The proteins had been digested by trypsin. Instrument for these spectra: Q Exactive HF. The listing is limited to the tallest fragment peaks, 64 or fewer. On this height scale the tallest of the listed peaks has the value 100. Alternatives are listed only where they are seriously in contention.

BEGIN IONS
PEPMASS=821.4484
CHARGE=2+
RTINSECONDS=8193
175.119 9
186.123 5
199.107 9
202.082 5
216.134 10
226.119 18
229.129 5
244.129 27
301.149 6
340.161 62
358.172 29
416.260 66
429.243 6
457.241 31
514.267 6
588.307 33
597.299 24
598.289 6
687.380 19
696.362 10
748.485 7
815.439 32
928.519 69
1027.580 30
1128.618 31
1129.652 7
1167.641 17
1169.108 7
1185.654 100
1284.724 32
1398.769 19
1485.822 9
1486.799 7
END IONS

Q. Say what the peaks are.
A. [(175.119, "y1+ +R"), (416.260, "y4+ +GIA"), (588.307, "y6+ +GD"), (687.380, "y7+ +V"), (815.439, "y8+ +Q"), (928.519, "y9+ +L"), (1027.580, "y10+ +V"), (1128.618, "y11+ +T"), (1185.654, "y12+ +G"), (1284.724, "y13+ +V"), (1398.769, "y14+ +N"), (1485.822, "y15+ +S"), (244.129, "b2+ +[+57.0215]-VS"), (358.172, "b3+ +N"), (457.241, "b4+ +V"), (514.267, "b5+ +G"), (229.129, "y2-NH3+"), (1167.641, "y12-H2O+"), (226.119, "b2-H2O+"), (340.161, "b3-H2O+"), (597.299, "b6-H2O+"), (598.289, "b6-NH3+"), (696.362, "b7-H2O+"), (216.134, "a2+"), (429.243, "a4+"), (202.082, "int SN"), (301.149, "int SNV")]

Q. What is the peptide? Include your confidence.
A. [+57.0215]-VSNVGTVLQVGDGIAR (high, 85%)

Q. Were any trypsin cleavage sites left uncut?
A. Missed cleavages: none.

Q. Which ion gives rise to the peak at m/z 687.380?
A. That's y7+ at m/z 687.380, in other words the last 7 residues (VGDGIAR), charge 1+.